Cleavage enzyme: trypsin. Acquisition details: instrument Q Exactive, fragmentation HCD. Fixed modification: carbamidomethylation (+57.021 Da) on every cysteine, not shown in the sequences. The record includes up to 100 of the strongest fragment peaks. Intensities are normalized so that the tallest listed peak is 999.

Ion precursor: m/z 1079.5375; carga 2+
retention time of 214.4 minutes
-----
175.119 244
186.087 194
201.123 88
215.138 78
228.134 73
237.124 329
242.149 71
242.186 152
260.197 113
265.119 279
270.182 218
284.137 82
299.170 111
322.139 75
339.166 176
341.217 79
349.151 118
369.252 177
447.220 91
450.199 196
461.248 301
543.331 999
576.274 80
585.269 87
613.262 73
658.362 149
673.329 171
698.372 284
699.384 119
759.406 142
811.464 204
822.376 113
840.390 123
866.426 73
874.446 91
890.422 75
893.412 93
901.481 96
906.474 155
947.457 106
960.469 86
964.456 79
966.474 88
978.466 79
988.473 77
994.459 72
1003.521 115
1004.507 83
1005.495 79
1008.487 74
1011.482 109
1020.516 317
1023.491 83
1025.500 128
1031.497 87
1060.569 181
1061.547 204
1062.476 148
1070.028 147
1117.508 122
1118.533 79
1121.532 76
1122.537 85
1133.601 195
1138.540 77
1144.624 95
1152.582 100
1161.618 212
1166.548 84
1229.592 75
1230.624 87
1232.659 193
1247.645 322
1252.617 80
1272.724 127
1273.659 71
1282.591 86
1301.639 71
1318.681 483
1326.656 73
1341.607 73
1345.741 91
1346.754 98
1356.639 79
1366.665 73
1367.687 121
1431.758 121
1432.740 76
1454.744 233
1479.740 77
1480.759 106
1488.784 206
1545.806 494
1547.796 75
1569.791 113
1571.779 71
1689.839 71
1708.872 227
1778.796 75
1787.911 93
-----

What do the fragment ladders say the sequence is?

Precursor (2+) at m/z 1079.5375: neutral mass 2157.060 Da.

y-ion ladder, read starting at the C-terminus, from H2O plus a proton (19.018):
y2 260.197: +241.179 = a gap (could be K + L/I, in either order)
y4 543.331: +283.134 = a gap (could be P + W, in either order)
y5 658.362: +115.031 = D
y6 759.406: +101.044 = T
y7 906.474: +147.068 = F
y8 1020.516: +114.042 = N
y9 1133.601: +113.085 = L/I
y10 1247.645: +114.044 = N
y11 1318.681: +71.036 = A
y12 1431.758: +113.077 = L/I
y13 1488.784: +57.026 = G
y14 1545.806: +57.022 = G
y15 1708.872: +163.066 = Y
From: last y ion; to: whole peptide (MH+); difference: 449.20 = a gap that this step does not resolve

For the b series, read from the N-terminus and start from a proton (1.007):
b2 265.119: +264.112 = a gap (could be T + Y, in either order)
b3 322.139: +57.020 = G
b4 450.199: +128.060 = Q
b5 613.262: +163.063 = Y
b? 840.390: +227.128 = a gap (could be A + R, or L/I + N, or Q + V, in either order)

That gives {264.112}GQYGGLANLNFTD{283.134}{241.179}; these steps do not settle the rest. I and L are not distinguished.

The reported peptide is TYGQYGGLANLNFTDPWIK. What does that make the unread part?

264.112 = TY (calculated 264.111)
283.134 = PW (calculated 283.132)
241.179 = IK (calculated 241.179)
The peptide's calculated mass is 2157.053 Da.

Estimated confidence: confident
Ions assigned: int GGL (228.13), a2 (237.12), int GLA (242.15), y2-H2O (242.19), y2 (260.20), b2 (265.12), int LAN (299.17), b3 (322.14), int YGQ (349.15), b4 (450.20), y4 (543.33), a5 (585.27), b5 (613.26), y5 (658.36), y6 (759.41), b8-H2O (822.38), b8 (840.39), b9-H2O (893.41), y7 (906.47), y8 (1020.52), b11-NH3 (1121.53), b11-NH3 isotope (1122.54), y9 (1133.60), y10-NH3 (1230.62), y10 (1247.65), y11 (1318.68), y12 (1431.76), y13 (1488.78), y14 (1545.81), y15 (1708.87)